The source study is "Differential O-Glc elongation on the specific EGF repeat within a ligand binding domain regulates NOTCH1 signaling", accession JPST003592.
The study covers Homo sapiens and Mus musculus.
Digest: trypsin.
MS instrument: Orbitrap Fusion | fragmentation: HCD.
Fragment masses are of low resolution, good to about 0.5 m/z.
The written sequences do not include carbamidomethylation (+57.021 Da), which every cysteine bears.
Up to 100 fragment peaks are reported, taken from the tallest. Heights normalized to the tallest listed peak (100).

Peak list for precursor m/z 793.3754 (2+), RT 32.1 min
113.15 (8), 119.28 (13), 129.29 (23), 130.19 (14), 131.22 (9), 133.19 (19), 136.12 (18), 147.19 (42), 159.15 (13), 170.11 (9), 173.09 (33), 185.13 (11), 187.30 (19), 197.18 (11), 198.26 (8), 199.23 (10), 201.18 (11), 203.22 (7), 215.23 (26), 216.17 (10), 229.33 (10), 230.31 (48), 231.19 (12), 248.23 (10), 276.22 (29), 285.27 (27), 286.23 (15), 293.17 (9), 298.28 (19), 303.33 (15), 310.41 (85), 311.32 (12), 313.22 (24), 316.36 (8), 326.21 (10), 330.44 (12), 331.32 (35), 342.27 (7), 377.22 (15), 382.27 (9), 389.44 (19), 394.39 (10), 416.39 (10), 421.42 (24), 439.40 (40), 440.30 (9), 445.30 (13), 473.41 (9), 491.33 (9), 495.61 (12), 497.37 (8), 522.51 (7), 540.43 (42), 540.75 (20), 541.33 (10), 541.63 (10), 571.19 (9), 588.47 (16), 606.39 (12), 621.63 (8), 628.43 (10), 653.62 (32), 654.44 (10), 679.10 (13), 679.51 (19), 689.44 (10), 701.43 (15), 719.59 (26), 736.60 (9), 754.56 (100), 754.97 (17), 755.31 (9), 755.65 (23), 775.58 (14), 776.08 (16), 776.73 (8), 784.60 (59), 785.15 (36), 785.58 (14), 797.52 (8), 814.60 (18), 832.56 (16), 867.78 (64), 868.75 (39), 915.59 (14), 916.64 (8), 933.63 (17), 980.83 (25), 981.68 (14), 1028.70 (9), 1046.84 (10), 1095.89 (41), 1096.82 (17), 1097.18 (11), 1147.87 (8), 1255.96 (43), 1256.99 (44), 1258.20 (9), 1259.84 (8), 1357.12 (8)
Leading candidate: N[+0.9840]GGTCDLLTLTEYK 0.99
PTMs: deamidation on N1
Chemical formula: C67H108N16O26S
Theoretical neutral mass: 1584.7341 Da
Share of listed intensity explained: 58%
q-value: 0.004
Neutral mass: 1584.736 Da
Stretches of unproven order: N1-G2
Ion assignments:
- 129.29: y1-H2O
- 136.12: Imm-Y
- 147.19: y1
- 173.09: b2
- 230.31: b3
- 303.33: a4
- 310.41: y2
- 313.22: b4-H2O
- 331.32: b4
- 421.42: y3-H2O
- 439.40: y3
- 440.30: y3 iso1
- 473.41: b5-H2O
- 491.33: b5
- 522.51: y4-H2O
- 540.43: y4
- 588.47: b6-H2O
- 606.39: b6
- 653.62: y5
- 654.44: y5 iso1
- 679.10: y11++
- 701.43: b7-H2O
- 719.59: b7
- 754.56: y6
- 784.60: precursor-H2O++
- 814.60: b8-H2O
- 832.56: b8
- 867.78: y7
- 868.75: y7 iso1
- 915.59: b9-H2O
- 933.63: b9
- 980.83: y8
- 981.68: y8 iso1
- 1028.70: b10-H2O
- 1046.84: b10
- 1095.89: y9
- 1096.82: y9 iso1
- 1147.87: b11
- 1255.96: y10
- 1259.84: b12-NH3
- 1357.12: y11